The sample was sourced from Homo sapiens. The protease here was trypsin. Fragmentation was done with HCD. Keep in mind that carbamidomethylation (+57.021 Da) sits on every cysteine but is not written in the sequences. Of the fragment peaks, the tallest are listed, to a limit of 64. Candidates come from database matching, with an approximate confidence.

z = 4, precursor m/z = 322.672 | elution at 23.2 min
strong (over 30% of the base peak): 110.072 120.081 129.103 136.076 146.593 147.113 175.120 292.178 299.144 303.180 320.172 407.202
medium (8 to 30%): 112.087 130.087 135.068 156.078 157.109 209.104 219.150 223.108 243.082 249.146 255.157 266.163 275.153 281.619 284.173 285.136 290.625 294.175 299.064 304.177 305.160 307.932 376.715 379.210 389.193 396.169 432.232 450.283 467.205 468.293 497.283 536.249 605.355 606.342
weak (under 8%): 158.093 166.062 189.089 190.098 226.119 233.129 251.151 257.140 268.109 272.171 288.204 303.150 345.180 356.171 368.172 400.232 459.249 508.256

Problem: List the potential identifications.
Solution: RYSEFHALHK (firm)

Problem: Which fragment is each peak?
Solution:
| m/z | ion |
|---|---|
| 110.072 | immonium H |
| 120.081 | immonium F |
| 320.172 | b2+ |
| 136.076 | immonium Y |
| 292.178 | a2+ |
| 129.103 | y1-H2O+ |
| 303.180 | y5++ |
| 147.113 | y1+ |
| 407.202 | b3+ |
| 389.193 | b3-H2O+ |
| 130.087 | y1-NH3+ |
| 468.293 | y4+ |
| 266.163 | y2-H2O+ |
| 284.173 | y2+ |
| 285.136 | int. FH |
| 379.210 | a3+ |
| 432.232 | y7-H2O++ |
| 536.249 | b4+ |
| 376.715 | y6++ |
| 112.087 | immonium R-NH3 |
| 450.283 | y4-H2O+ |
| 605.355 | y5+ |
| 209.104 | int. HA |
| 251.151 | int. LH |
| 356.171 | int. FHA |
| 459.249 | int. HALH |
| 303.150 | b2-NH3+ |
| 257.140 | int. FH-CO |
| 508.256 | a4+ |